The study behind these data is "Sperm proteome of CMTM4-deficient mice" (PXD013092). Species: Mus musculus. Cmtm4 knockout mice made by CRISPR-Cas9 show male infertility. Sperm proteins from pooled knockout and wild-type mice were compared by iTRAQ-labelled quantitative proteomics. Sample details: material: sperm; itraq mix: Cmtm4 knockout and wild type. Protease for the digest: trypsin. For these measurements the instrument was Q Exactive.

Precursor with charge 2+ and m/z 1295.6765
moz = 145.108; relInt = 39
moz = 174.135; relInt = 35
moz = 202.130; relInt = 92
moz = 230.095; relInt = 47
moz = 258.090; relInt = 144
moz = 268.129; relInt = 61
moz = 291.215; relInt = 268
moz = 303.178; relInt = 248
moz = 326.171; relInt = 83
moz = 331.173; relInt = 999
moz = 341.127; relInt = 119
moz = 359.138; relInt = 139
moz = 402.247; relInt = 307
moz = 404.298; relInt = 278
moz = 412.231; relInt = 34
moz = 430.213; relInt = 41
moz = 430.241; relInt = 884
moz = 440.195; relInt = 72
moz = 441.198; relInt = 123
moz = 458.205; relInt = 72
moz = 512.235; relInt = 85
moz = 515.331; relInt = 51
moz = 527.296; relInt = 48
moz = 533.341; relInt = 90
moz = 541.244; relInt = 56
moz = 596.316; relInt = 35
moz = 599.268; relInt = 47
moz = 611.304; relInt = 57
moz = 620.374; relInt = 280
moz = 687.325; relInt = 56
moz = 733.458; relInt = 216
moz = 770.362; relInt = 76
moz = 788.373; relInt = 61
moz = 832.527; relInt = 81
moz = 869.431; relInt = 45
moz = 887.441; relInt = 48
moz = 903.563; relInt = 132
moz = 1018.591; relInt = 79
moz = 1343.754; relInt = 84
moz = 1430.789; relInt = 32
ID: [+144.1021]-GEVPC[+57.0215]TVTTASPLDDAVLSELK[+144.1021]
Est. probability: 99%
PTMs: an iTRAQ 4-plex tag on the N-terminus, carbamidomethylation on C5 and an iTRAQ 4-plex tag on K22; Chemical formula: C106[13C]6H188N26[15N]2O39S; Error: -2.6 ppm; Explained intensity: 95%; Protein: ATP synthase peripheral stalk subunit OSCP, mitochondrial (Atp5po, Q9DB20); Measured neutral mass: 2589.338 Da; Residues whose order the peaks leave open: T8-A10, P12-D14
Peak assignments: {"145.108": "cleaved tag", "174.135": "a1", "202.130": "b1", "230.095": "internal PC[+57.0215]-CO", "258.090": "internal PC[+57.0215]", "291.215": "y1", "303.178": "a2", "326.171": "internal EVP", "331.173": "b2", "341.127": "internal PC[+57.0215]T-H2O", "359.138": "internal PC[+57.0215]T", "402.247": "a3", "404.298": "y2", "412.231": "b3-H2O", "430.241": "b3", "441.198": "internal PLDD", "458.205": "internal VPC[+57.0215]T", "512.235": "internal PLDDA", "515.331": "y3-H2O", "527.296": "b4", "533.341": "y3", "611.304": "internal PLDDAV", "620.374": "y4", "687.325": "b5", "733.458": "y5", "770.362": "b6-H2O", "788.373": "b6", "832.527": "y6", "869.431": "b7-H2O", "887.441": "b7", "903.563": "y7", "1018.591": "y8", "1343.754": "y11", "1430.789": "y12"}